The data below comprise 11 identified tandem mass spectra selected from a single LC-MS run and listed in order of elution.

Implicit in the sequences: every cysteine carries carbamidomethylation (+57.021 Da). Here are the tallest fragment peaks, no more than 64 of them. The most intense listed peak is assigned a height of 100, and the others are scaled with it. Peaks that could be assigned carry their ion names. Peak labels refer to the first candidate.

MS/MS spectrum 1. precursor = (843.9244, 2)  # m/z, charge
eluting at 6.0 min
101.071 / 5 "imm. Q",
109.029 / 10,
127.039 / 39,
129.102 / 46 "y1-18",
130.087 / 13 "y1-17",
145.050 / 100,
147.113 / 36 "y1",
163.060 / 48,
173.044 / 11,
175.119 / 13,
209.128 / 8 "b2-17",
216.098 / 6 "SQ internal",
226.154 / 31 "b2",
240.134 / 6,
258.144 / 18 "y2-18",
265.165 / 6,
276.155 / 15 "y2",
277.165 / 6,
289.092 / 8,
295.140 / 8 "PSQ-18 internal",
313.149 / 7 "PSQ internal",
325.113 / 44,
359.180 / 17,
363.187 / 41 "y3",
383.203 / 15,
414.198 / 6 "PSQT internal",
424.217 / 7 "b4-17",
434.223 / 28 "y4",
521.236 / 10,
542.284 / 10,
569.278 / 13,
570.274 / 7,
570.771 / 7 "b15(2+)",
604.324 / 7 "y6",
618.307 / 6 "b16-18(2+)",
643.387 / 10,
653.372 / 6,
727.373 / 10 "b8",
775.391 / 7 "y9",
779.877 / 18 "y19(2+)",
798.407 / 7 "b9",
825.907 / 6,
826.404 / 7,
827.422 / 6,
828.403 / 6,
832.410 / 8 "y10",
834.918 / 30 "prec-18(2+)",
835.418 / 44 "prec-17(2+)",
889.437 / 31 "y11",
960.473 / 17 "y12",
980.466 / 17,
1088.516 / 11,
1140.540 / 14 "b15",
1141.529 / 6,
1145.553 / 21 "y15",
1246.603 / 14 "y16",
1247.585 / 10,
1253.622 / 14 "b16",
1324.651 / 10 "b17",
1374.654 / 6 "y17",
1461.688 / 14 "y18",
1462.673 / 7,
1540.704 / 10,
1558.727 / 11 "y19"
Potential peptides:
#1 KPSQTGGAAGGGGGGLASEK (firm, 99%)
Bond coverage: 15 of 19 | From protein: SAM domain-containing protein (CHLRE_01g004550v5, A0A2K3E531) | Residues the ladder does not order: G6-A8

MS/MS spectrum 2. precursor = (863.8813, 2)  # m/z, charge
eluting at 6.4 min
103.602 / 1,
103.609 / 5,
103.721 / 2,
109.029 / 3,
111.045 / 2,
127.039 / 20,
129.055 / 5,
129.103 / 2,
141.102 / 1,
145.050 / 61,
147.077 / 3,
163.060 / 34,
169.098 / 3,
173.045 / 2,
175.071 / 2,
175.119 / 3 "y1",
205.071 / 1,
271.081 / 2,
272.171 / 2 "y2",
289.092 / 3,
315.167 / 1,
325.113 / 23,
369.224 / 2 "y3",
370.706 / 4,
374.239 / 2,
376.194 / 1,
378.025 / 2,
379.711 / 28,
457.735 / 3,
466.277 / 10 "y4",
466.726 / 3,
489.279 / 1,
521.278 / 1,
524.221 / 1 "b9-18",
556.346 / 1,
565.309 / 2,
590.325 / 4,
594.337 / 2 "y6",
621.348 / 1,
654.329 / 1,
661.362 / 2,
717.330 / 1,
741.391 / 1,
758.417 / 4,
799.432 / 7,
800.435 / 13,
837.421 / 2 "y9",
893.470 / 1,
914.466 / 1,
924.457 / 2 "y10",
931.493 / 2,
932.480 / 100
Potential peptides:
#1 AGGGGGGGANM[+15.9949]SGGEGAPPPR (good, 90%)
Bond coverage: 7 of 20 | From protein: Nephrocystin 3-like N-terminal domain-containing protein (CHLRE_01g039500v5, A0A2K3E799) | Residues the ladder does not order: A1-M11, G13-E15, G16-A17

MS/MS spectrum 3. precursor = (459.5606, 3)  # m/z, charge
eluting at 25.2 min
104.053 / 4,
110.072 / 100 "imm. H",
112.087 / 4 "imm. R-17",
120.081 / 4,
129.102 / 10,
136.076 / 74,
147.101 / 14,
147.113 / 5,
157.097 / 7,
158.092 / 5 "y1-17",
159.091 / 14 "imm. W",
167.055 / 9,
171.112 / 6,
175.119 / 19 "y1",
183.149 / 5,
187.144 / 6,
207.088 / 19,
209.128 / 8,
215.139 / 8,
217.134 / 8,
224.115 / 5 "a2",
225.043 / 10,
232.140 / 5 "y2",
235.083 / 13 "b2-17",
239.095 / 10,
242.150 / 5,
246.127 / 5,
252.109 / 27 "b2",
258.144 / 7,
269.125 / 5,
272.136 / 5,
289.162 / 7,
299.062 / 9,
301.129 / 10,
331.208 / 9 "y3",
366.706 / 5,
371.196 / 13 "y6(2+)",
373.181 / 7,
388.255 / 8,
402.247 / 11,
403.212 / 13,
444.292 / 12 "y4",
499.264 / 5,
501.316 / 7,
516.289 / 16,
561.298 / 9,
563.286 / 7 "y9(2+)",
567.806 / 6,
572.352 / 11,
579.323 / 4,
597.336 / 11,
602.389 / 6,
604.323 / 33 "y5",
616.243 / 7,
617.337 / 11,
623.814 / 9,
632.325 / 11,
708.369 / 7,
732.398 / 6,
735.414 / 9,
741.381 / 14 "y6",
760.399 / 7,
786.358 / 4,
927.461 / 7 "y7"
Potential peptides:
#1 HNPTWHCIVGR (firm, 99%)
Bond coverage: 8 of 10 | From protein: Dynein 8 kDa light chain, flagellar outer arm (Q39580) | Residues the ladder does not order: H1-N2, P3-T4

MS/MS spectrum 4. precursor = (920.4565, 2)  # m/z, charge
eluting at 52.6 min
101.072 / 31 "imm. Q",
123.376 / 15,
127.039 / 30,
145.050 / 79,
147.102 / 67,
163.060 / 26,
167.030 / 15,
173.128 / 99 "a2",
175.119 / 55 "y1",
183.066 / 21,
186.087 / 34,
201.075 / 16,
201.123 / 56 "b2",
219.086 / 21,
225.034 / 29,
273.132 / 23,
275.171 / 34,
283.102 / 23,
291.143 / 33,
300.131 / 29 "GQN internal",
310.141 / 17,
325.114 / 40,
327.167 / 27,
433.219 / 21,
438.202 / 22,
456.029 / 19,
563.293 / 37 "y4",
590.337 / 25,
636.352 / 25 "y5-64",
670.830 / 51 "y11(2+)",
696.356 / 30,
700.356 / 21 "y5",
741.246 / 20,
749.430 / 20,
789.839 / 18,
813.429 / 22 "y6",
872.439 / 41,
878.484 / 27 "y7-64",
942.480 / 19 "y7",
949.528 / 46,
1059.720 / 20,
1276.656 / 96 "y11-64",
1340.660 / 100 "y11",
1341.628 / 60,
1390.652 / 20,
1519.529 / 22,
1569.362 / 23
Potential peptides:
#1 SLGQNPTEAELHQM[+15.9949]IR (good, 90%)
Bond coverage: 7 of 15 | From protein: EF-hand domain-containing protein (CHLRE_03g178350v5, A0A2K3DXK0) | Residues the ladder does not order: S1-L2, G3-N5, P6-A9, Q13-I15

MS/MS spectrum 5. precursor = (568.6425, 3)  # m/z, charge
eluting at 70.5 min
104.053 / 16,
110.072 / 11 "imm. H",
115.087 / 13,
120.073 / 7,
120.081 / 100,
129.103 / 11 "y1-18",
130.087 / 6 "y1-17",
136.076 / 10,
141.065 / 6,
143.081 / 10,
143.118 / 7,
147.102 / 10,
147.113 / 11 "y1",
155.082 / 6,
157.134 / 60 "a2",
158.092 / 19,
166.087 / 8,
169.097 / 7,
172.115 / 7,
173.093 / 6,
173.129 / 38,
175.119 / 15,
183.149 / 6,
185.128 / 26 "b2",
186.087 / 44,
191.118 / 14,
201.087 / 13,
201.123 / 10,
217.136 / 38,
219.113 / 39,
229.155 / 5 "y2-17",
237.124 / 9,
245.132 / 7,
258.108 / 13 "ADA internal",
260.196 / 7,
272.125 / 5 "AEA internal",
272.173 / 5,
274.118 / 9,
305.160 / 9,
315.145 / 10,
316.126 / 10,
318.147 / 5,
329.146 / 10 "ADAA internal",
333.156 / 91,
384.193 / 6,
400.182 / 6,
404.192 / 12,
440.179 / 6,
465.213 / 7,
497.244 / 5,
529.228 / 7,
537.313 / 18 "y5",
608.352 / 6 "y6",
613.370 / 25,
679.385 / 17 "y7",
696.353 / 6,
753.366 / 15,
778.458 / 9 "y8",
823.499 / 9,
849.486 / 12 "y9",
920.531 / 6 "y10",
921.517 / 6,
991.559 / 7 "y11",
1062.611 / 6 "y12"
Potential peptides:
#1 AIAEADAAAAAVAAPHGVK (firm, 99%)
Bond coverage: 10 of 18 | From protein: Nephrocystin 3-like N-terminal domain-containing protein (CHLRE_12g512750v5, A0A2K3D2H6) | Residues the ladder does not order: A1-I2, A3-A7, P15-V18

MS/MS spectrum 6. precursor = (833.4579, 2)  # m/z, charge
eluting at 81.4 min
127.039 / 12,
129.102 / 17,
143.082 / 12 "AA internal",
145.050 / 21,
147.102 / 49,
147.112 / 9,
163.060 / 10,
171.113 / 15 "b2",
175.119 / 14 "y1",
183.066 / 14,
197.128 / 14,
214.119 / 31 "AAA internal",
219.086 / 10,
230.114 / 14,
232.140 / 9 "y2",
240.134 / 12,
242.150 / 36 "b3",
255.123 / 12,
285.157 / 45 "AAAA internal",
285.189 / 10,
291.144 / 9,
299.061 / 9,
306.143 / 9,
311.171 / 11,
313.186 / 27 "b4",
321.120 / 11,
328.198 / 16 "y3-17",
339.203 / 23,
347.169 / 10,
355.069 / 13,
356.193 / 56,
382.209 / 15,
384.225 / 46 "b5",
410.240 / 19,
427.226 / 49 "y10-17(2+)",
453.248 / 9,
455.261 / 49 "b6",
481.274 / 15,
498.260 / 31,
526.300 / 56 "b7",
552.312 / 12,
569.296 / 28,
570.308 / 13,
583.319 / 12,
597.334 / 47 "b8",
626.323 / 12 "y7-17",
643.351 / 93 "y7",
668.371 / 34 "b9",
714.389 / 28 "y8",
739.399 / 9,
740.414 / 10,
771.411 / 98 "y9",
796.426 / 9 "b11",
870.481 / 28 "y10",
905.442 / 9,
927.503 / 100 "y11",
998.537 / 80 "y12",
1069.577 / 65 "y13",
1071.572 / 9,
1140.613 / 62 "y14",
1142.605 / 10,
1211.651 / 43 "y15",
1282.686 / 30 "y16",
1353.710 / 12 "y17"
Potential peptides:
#1 VAAAAAAAAAGVGAPGSGLGR (firm, 99%)
Bond coverage: 15 of 20 | From protein: Central apparatus associated protein C1a-86 (CHLRE_02g112100v5, Q45QX3) | Residues the ladder does not order: V1-A2, P15-L19

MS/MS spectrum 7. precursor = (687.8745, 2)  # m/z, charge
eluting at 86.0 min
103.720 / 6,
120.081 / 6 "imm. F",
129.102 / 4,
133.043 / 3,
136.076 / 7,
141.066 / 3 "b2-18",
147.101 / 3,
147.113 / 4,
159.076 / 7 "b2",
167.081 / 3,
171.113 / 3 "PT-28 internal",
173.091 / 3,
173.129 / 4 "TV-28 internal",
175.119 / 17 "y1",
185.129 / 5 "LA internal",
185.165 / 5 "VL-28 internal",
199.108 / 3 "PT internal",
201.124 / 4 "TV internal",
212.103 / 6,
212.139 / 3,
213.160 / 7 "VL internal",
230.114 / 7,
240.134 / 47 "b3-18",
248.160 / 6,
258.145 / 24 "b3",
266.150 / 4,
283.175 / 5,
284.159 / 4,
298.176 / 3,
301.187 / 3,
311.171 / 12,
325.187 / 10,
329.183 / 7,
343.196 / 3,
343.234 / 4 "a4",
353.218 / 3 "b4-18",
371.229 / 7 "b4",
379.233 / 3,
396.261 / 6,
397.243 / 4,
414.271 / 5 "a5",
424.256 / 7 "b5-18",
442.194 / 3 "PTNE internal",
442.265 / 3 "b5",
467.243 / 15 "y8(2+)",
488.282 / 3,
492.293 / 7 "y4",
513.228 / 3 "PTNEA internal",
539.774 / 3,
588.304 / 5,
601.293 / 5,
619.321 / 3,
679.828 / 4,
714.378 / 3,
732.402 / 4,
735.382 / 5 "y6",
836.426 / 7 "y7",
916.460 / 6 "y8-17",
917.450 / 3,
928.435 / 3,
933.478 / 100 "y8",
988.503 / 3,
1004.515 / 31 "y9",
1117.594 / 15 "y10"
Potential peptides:
#1 GTVLAPTNEAFVR (firm, 99%)
Bond coverage: 8 of 12 | From protein: FAS1 domain-containing protein (CHLRE_12g492600v5, A8JDR9) | Residues the ladder does not order: G1-T2, N8-E9, A10-V12

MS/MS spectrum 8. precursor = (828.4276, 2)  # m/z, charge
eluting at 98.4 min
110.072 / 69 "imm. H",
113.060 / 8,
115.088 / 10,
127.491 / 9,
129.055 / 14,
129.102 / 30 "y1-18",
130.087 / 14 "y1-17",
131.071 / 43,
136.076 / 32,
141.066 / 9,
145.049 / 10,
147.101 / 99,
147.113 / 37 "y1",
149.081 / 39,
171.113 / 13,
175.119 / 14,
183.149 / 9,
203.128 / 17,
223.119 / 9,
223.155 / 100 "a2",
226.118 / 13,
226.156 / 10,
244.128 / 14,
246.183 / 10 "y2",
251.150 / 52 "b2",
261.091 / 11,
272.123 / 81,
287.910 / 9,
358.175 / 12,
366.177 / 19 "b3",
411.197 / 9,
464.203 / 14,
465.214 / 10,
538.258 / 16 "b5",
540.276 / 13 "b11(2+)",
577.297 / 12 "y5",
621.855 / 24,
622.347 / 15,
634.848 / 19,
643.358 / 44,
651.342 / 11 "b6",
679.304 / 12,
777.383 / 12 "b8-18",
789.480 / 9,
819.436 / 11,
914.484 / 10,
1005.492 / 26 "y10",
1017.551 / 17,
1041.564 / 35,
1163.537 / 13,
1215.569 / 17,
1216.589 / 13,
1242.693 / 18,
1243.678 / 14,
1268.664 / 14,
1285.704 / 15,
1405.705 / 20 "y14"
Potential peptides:
#1 HIDATLGSGNIMEAVK (good, 90%)
Bond coverage: 7 of 15 | From protein: Uncharacterized protein (CHLRE_02g107850v5, A8I3T3) | Residues the ladder does not order: H1-I2, A4-T5, G7-I11, M12-A14

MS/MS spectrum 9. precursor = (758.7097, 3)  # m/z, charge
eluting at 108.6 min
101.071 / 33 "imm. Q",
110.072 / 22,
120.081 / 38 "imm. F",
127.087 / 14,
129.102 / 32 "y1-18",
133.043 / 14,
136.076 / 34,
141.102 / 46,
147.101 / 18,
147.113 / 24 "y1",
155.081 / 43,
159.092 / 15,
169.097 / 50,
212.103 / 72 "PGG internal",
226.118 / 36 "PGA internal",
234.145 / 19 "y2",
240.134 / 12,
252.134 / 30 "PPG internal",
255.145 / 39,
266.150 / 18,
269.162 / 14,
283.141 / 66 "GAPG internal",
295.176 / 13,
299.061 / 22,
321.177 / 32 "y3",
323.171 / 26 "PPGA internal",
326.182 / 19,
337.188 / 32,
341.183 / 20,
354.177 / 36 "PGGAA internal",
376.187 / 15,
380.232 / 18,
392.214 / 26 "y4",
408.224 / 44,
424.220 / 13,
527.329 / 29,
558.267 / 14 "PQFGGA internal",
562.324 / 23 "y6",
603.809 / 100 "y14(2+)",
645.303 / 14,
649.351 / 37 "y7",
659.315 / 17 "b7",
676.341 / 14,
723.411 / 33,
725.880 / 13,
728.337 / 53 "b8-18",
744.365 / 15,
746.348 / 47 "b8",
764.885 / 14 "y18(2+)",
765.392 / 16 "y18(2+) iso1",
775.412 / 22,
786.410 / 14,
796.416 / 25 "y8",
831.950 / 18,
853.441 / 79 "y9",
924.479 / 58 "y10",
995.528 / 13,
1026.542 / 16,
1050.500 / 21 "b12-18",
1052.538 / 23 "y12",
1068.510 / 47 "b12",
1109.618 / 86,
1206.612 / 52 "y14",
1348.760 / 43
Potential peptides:
#1 TPQFGGASPPGAPGGAAGFSGLASSK (firm, 99%)
Bond coverage: 13 of 25 | From protein: Uncharacterized protein (CHLRE_01g009850v5, A0A2K3E5B7) | Residues the ladder does not order: T1-A7, P9-A12, P13-G14, G15-A16, G21-L22

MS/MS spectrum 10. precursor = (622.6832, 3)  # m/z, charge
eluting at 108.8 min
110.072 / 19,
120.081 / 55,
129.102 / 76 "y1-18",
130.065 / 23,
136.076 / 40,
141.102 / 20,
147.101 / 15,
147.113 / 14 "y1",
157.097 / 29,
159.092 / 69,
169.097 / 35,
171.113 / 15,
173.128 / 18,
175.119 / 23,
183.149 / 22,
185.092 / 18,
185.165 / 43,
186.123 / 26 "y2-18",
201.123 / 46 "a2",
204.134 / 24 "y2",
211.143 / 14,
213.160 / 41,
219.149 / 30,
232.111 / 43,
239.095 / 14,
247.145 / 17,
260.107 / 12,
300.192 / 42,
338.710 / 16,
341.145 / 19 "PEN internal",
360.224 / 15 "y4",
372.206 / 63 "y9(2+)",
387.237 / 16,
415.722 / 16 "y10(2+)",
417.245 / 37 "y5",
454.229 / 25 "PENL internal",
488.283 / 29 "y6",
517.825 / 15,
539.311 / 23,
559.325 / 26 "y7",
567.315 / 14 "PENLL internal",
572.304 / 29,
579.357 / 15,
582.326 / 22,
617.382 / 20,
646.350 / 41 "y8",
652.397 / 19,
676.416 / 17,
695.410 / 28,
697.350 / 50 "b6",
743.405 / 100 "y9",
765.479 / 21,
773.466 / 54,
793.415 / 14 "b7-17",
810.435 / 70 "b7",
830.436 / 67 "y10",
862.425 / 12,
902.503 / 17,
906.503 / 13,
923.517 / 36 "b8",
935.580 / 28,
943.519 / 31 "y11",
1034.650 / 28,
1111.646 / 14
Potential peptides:
#1 DIKPENLLISPSAAGGVGK (firm, 99%)
Bond coverage: 12 of 18 | Residues the ladder does not order: D1-N6, G16-V17

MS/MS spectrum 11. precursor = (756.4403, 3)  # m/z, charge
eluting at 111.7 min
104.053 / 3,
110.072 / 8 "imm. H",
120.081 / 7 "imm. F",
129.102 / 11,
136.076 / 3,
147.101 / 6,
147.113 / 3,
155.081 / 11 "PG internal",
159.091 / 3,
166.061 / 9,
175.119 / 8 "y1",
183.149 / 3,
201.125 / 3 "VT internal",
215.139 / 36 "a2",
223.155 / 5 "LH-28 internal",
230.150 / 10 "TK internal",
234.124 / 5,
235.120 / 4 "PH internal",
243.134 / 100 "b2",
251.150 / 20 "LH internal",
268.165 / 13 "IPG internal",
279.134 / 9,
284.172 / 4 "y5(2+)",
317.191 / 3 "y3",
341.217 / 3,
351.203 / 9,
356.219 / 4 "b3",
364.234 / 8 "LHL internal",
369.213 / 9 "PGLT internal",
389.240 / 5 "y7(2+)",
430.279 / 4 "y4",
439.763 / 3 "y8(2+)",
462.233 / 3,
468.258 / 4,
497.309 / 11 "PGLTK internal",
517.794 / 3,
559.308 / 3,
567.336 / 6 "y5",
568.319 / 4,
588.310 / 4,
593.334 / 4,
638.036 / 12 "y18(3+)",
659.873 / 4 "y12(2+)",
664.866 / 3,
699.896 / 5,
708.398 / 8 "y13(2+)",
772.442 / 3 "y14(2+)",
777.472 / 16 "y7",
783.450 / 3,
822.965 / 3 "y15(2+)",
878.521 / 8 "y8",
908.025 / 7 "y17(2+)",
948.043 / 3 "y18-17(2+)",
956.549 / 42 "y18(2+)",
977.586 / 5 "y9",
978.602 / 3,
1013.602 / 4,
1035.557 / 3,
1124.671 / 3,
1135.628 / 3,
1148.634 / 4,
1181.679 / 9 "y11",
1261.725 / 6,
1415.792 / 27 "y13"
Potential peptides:
#1 IEIPGLTKPHGFVTPLHLAAR (firm, 99%)
Bond coverage: 15 of 20 | From protein: Flagellar associated protein (CHLRE_14g614850v5, A0A2K3CXH6) | Residues the ladder does not order: I1-E2, G5-L6, G11-F12, P15-L16

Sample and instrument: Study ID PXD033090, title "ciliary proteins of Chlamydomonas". Sample origin: Chlamydomonas reinhardtii. Experimental condition: strain: 21gr (CC-1690, mt+); genotype: wild type; material: cilia. The sample was digested using trypsin. Data were collected with HCD fragmentation on Q Exactive HF.